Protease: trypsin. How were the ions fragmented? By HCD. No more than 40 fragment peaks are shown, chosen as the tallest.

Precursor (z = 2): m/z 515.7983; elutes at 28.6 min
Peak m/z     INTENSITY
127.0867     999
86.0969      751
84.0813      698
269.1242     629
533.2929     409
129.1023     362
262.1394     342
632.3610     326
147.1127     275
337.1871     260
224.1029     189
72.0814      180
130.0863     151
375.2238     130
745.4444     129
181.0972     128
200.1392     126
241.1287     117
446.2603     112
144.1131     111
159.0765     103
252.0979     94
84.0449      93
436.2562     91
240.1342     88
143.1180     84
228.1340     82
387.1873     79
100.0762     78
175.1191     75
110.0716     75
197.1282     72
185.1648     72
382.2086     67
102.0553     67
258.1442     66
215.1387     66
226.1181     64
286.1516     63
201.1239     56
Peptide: K(carb)NIVSALDK (fairly high, 85%)
PTMs: carbamylation on K1
Molecular formula: C44H79N13O15
Calculated mass: 1029.5819 Da
Matched intensity: 65%
Cleavages seen: 7 of 8
Annotated peaks:
- 147.1127: y1
- 262.1394: y2
- 375.2238: y3
- 446.2603: y4
- 533.2929: y5
- 632.3610: y6
- 745.4444: y7
- 286.1516: b2
- 129.1023: y1-H2O
- 130.0863: y1-NH3
- 258.1442: y5-H2O^2+
- 269.1242: b2-NH3
- 382.2086: b3-NH3
- 144.1131: a1
- 159.0765: int(SA)
- 200.1392: int(NI-CO)
- 228.1340: int(NI)
- 387.1873: int(SALD)
- 72.0814: V immonium
- 84.0813: K-NH3 immonium
- 86.0969: L/I immonium